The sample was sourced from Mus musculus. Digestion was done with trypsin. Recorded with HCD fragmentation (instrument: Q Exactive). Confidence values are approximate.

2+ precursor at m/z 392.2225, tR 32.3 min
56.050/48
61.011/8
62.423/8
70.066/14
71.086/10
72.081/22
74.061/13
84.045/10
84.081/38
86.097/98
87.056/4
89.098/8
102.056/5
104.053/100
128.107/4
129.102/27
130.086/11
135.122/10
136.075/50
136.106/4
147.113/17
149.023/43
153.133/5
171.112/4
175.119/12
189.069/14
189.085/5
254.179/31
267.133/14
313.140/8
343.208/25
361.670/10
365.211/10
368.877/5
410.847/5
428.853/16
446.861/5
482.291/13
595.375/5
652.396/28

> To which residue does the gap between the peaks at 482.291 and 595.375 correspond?
The difference is 113.084, which corresponds to leucine or isoleucine (L/I), residue mass 113.084.

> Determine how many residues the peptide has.
Residues: 7.

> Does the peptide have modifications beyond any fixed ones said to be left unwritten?
Yes. Modification entry: a heavy SILAC label on K7.

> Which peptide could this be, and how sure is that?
{"MGLVETK(+6)": "very high"}

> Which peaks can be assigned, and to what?
72.081 (Imm-V), 74.061 (Imm-T), 84.045 (Imm-E-H2O), 86.097 (Imm-L/I), 102.056 (Imm-E), 104.053 (Imm-M), 135.122 (y1-H2O), 136.106 (y1-NH3), 153.133 (y1), 171.112 (internal GL), 189.069 (b2), 254.179 (y2), 365.211 (y3-H2O), 482.291 (y4), 595.375 (y5), 652.396 (y6)

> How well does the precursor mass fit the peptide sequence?
The calculated m/z is 392.2225, so the error is +0.1 ppm.

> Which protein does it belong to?
Methylglutaconyl-CoA hydratase, mitochondrial (Auh, Q9JLZ3), residues 180 to 186.

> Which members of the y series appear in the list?
y1, y2, y4, y5 and y6.

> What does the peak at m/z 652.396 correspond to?
Peak at m/z 652.396, assigned y6: the last 6 residues (GLVETK), charge 1+.